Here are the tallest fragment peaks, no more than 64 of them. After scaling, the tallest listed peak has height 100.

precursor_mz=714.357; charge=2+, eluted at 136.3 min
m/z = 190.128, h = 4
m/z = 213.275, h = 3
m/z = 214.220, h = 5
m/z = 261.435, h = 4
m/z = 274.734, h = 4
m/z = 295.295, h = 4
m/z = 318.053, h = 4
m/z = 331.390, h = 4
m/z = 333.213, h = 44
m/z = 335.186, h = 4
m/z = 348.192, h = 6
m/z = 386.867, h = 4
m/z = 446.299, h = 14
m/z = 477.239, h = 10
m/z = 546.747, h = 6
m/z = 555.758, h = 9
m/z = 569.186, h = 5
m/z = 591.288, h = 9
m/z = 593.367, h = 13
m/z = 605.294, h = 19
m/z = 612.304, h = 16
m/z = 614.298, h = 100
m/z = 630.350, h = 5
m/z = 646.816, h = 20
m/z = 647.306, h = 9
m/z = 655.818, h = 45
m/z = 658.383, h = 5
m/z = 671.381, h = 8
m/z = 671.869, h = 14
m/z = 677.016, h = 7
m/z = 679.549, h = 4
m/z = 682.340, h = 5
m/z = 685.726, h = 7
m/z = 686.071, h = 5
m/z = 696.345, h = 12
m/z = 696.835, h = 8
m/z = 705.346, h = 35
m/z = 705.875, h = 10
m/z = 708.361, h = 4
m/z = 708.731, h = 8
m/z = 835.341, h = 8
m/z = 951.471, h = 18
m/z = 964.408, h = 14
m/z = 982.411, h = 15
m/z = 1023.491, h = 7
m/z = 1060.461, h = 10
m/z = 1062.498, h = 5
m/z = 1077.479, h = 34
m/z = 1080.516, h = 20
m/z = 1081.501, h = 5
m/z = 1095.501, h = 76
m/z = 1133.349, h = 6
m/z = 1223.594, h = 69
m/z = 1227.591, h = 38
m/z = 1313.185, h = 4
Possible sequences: {"SIFENEDFLKSV": 0.99}
Modifications: none
Share of listed intensity explained: 75%
Bonds covered: 8 of 11
Stretches of unproven order: S1-I2, N5-D7
Labelled peaks: 333.213 y3, 446.299 y4, 593.367 y5, 951.471 y8, 1080.516 y9, 1227.591 y10, 614.298 y10 2+, 348.192 b3, 477.239 b4, 835.341 b7, 982.411 b8, 1095.501 b9, 1223.594 b10, 612.304 b10 2+, 655.818 b11 2+, 1062.498 y9-H2O, 605.294 y10-H2O 2+, 964.408 b8-H2O, 1077.479 b9-H2O, 646.816 b11-H2O 2+, 647.306 b11-NH3 2+, 705.346 parent-H2O 2+

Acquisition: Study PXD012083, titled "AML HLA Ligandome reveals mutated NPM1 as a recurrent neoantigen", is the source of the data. Organism of origin: Homo sapiens. Recorded for this sample: material: peripheral blood mononuclear cells; clinical group: acute myeloid leukemia; extract: HLA-bound peptides (immunoprecipitation). The workflow contained no protease digestion step. The technique used to fragment the peptides was CID.